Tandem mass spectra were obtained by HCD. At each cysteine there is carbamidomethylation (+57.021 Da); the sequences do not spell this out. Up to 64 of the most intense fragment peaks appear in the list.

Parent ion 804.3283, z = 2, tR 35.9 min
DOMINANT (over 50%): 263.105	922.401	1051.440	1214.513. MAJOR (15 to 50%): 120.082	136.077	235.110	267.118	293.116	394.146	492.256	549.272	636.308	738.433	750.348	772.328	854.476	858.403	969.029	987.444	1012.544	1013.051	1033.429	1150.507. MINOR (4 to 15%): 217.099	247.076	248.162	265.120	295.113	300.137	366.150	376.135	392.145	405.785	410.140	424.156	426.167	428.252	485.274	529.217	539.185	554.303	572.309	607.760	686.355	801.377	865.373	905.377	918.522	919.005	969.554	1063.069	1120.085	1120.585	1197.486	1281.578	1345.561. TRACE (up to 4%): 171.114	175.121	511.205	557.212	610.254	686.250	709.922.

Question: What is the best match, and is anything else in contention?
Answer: FDMYEGDNSGPM[Oxidation]TK
Posterior probability: 99%
Runners-up: -

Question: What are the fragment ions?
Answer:
m/z 120.082: immonium F
m/z 136.077: immonium Y
m/z 235.110: a2
m/z 247.076: internal-DM
m/z 248.162: y2
m/z 263.105: b2
m/z 265.120: internal-YE-CO
m/z 267.118: internal-MY-CO
m/z 293.116: internal-YE
m/z 295.113: internal-MY
m/z 366.150: a3
m/z 376.135: b3-H2O
m/z 394.146: b3
m/z 410.140: internal-DMY
m/z 424.156: internal-MYE
m/z 428.252: y4-CH4SO
m/z 485.274: y5-CH4SO
m/z 492.256: y4
m/z 529.217: a4
m/z 539.185: internal-DMYE
m/z 549.272: y5
m/z 557.212: b4
m/z 572.309: y6-CH4SO
m/z 607.760: y11++
m/z 636.308: y6
m/z 686.250: b5
m/z 686.355: y7-CH4SO
m/z 750.348: y7
m/z 772.328: prec-CH4SO++
m/z 801.377: y8-CH4SO
m/z 858.403: y9-CH4SO
m/z 865.373: y8
m/z 905.377: y9-NH3
m/z 922.401: y9
m/z 987.444: y10-CH4SO
m/z 1033.429: y10-H2O
m/z 1051.440: y10
m/z 1150.507: y11-CH4SO
m/z 1197.486: y11-NH3
m/z 1214.513: y11
m/z 1345.561: y12

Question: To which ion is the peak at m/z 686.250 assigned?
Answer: It is b5 at m/z 686.250: the first 5 residues (FDMYE), charge 1+.

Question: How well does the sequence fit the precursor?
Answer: m/z calculated: 804.3213. Resulting error: +8.8 ppm.